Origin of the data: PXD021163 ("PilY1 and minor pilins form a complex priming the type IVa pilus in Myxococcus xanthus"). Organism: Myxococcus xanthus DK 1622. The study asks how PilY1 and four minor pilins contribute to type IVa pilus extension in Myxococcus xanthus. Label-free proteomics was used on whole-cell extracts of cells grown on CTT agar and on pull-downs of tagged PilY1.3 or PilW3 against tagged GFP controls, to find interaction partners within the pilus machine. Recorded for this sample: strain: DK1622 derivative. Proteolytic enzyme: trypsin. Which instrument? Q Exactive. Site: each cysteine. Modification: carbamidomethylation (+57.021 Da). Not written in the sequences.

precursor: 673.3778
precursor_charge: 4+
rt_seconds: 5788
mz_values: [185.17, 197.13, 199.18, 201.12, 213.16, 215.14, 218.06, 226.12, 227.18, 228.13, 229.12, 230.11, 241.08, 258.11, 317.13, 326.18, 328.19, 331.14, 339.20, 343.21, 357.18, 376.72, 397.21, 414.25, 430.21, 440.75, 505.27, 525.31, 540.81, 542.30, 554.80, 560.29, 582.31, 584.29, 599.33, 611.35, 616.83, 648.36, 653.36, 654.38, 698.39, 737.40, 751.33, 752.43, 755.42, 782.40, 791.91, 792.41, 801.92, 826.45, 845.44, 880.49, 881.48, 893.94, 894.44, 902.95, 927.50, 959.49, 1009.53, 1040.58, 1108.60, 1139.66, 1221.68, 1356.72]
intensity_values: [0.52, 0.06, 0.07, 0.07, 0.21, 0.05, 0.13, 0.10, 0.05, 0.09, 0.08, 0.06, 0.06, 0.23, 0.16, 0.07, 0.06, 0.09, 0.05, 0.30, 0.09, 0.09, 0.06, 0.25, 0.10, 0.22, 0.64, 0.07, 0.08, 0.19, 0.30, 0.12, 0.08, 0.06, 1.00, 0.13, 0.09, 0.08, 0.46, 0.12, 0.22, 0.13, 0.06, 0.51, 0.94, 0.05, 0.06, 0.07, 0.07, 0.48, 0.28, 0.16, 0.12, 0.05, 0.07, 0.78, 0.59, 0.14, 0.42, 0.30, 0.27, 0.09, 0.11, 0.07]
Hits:
1. AGVKPEAVQEVILGCVLTAGVGQAPAR | 90%
Molecular formula: C117H200N34O36S | Theoretical neutral mass: 2689.4585 Da | Precursor mass error: +8.8 ppm | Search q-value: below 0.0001 | Protein's organism: Myxococcus xanthus | Neutral mass: 2689.482 Da | Stretches of unproven order: A1-V3, K4-A7, G14-C15, P25-R27
Fragment ions: y6 (599.33), y8 (755.42), b10²⁺ (505.27), y10 (927.50), int VI-CO (185.17), b8 (752.43), y9 (826.45), b7 (653.36), b10 (1009.53), y3 (343.21), b11²⁺ (554.80), y11 (1040.58), b11 (1108.60), y4 (414.25), int QE (258.11), y7 (698.39), b9²⁺ (440.75), int VI (213.16), y5 (542.30), int GCV (317.13), b9 (880.49), int GC (218.06), b12²⁺ (611.35), b12 (1221.68), int LGCV (430.21), b3 (228.13), int VQE (357.18), b8²⁺ (376.72), int LGC (331.14), y12 (1139.66), int EV (229.12), int EV-CO (201.12), y14 (1356.72), y3-NH3 (326.18), int IL-CO (199.18), int TAG (230.11), int PEAV (397.21), int LT-H2O (197.13), b4-NH3 (339.20), int IL (227.18), int LT (215.14)